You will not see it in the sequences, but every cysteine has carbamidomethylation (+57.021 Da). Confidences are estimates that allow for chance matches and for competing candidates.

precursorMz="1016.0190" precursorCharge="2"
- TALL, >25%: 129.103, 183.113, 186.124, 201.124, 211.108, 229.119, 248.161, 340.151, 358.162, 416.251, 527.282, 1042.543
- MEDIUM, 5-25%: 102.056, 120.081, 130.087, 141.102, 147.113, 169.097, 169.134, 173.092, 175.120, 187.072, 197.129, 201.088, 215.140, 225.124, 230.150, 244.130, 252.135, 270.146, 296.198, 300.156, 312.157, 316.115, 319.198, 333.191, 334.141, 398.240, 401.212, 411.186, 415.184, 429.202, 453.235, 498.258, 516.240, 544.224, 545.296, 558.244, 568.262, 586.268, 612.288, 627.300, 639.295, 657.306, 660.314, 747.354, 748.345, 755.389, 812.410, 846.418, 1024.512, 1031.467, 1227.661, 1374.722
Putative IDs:
1. EVELDAFGKPVVSDEPATK, 99%
Mods: none | Cleavages seen: 14 of 18 | Protein: ATP-binding cassette sub-family F member 2 (NCU08920, Q1K670) | Species: Neurospora crassa | Order taken from the database: E1-V2, L4-D5, G8-K9, P10-V11
Fragment annotation:
102.056  a1
120.081  imm. F
129.103  y1-H2O
130.087  y1-NH3
141.102  int. PA-CO
147.113  y1
169.097  int. PA
169.134  int. PV-CO
173.092  int. AT
186.124  int. GK
187.072  int. DA
197.129  int. PV
201.124  a2
211.108  b2-H2O
229.119  b2
230.150  y2-H2O
248.161  y2
252.135  int. PAT-H2O
270.146  int. PAT
296.198  int. PVV
300.156  int. LDA
319.198  y3
333.191  int. FGK
334.141  int. DAF
340.151  b3-H2O
358.162  b3
398.240  y4-H2O
416.251  y4
429.202  int. ELDA
453.235  b4-H2O
498.258  int. PVVSD
527.282  y5-H2O
545.296  y5
568.262  b5-H2O
586.268  b5
627.300  int. PVVSDE
639.295  b6-H2O
657.306  b6
660.314  y6
747.354  y7
846.418  y8
1042.543  y10
1227.661  y12
1374.722  y13

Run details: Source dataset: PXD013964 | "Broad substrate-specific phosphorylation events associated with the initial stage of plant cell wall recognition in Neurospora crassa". The material is from Neurospora crassa. Sample conditions: strain: FGSC 2489; genotype: wild type; medium: Vogel's salts, pre-grown on 2% sucrose; treatment: D-galacturonic acid + L-rhamnose; dose: 1 mM each; time: 2 minute. The digestion used trypsin. Spectrometer: Q Exactive.